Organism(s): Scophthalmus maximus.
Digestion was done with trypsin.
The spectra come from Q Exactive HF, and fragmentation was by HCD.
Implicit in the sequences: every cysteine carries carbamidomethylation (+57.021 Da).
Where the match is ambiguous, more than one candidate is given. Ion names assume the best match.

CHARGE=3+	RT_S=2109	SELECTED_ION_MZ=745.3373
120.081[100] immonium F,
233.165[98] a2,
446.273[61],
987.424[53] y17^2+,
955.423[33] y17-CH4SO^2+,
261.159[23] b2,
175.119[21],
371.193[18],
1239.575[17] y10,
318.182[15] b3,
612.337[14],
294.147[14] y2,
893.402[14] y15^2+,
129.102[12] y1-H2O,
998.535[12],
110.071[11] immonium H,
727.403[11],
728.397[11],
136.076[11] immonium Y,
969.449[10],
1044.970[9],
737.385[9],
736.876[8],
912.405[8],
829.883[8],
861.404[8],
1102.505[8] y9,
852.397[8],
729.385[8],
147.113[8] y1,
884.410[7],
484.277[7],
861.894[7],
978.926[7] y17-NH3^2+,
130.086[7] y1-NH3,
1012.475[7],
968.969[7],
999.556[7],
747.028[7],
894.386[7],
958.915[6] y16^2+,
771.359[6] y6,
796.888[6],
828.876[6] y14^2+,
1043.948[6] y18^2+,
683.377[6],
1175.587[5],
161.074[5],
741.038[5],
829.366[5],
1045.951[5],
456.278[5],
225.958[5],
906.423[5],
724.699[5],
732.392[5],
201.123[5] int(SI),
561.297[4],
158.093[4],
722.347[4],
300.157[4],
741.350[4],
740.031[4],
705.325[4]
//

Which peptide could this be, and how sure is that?
1. FLGMESCGIHETTYNSIM(ox)K (confidence 0.99)

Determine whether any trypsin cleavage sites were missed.
None were missed.

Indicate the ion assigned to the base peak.
For m/z 120.081, the assignment is immonium F: the immonium ion of phenylalanine.

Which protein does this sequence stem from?
Actin cytoplasmic 1 (F2P81_014737, A0A6A4SGW7), residues 285 to 303 (not unique: other genes encoding it, 3).